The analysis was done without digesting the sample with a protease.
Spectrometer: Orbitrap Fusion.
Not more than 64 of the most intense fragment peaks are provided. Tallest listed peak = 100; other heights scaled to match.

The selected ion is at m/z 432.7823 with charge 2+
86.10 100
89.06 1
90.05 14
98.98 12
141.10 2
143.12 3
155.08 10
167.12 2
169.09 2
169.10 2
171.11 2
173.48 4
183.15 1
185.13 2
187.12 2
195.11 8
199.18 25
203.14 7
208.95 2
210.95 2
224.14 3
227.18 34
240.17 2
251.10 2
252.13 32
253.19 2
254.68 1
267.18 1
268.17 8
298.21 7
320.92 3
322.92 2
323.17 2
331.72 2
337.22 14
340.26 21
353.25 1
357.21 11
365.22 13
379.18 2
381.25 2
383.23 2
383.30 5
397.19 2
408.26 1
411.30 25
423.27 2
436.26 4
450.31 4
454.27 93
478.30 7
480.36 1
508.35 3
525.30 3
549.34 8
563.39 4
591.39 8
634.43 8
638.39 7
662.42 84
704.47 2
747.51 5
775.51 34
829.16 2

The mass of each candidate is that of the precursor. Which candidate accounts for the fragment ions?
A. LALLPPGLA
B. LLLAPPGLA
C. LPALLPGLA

B, LLLAPPGLA.

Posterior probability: 0.99
Identified fragments: {"imm(L/I)": 86.10, "y1": 90.05, "int AP-CO": 141.10, "int GL-CO": 143.12, "int PG": 155.08, "int PP-CO": 167.12, "int AP": 169.10, "int GL": 171.11, "y2-H2O": 185.13, "int PP": 195.11, "a2": 199.18, "y2": 203.14, "b2": 227.18, "int PPG": 252.13, "int PGL": 268.17, "int LLA": 298.21, "int APPG": 323.17, "b3": 340.26, "y4": 357.21, "int PPGL": 365.22, "a4": 383.30, "b4": 411.30, "y5": 454.27, "a5": 480.36, "b5": 508.35, "y6": 525.30, "a7": 634.43, "y7": 638.39, "b7": 662.42, "a8": 747.51, "b8": 775.51}